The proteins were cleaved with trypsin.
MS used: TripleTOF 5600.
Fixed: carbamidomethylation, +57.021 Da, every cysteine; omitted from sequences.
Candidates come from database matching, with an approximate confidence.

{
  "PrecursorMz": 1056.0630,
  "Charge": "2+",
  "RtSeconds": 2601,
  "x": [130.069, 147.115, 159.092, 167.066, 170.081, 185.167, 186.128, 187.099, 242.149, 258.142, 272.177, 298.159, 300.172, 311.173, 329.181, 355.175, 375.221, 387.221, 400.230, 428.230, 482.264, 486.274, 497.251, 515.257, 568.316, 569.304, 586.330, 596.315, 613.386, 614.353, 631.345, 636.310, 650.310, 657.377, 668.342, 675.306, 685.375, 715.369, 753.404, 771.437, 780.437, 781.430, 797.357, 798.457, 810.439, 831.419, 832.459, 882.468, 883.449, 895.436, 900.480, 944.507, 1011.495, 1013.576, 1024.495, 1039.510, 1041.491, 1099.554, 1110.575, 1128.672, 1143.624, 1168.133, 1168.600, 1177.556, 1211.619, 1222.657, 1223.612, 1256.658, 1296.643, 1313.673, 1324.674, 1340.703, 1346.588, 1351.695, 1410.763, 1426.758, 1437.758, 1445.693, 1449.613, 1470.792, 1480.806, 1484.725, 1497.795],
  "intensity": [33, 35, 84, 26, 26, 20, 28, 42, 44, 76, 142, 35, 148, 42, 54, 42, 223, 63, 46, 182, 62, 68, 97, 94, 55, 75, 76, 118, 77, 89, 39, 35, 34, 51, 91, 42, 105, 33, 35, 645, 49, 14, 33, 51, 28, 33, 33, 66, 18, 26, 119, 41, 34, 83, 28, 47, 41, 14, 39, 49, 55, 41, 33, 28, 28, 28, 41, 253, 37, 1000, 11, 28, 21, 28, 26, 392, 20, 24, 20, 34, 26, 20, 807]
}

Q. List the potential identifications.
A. WLQSVALGNEIEPWIVEK
Probability correct: 0.99

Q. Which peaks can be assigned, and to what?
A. {"1313.673": "y11", "1497.795": "y13", "771.437": "y6", "1426.758": "y12", "1256.658": "y10", "375.221": "y3", "428.230": "b3", "300.172": "b2", "272.177": "a2", "900.480": "y7", "596.315": "b5-H2O", "685.375": "b6", "497.251": "b4-H2O", "515.257": "b4", "668.342": "b6-NH3", "159.092": "Imm-W", "1013.576": "y8", "258.142": "y2-H2O", "882.468": "y7-H2O", "329.181": "int LQS", "657.377": "a6", "798.457": "b7", "780.437": "b7-H2O", "400.230": "a3", "242.149": "int LQ", "311.173": "int LQS-H2O", "1296.643": "y11-NH3", "147.115": "y1", "1211.619": "b11", "1340.703": "b12", "1437.758": "b13", "883.449": "y7-NH3", "781.430": "b7-NH3"}

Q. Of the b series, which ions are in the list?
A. b2, b3, b4, b6, b7, b11, b12 and b13.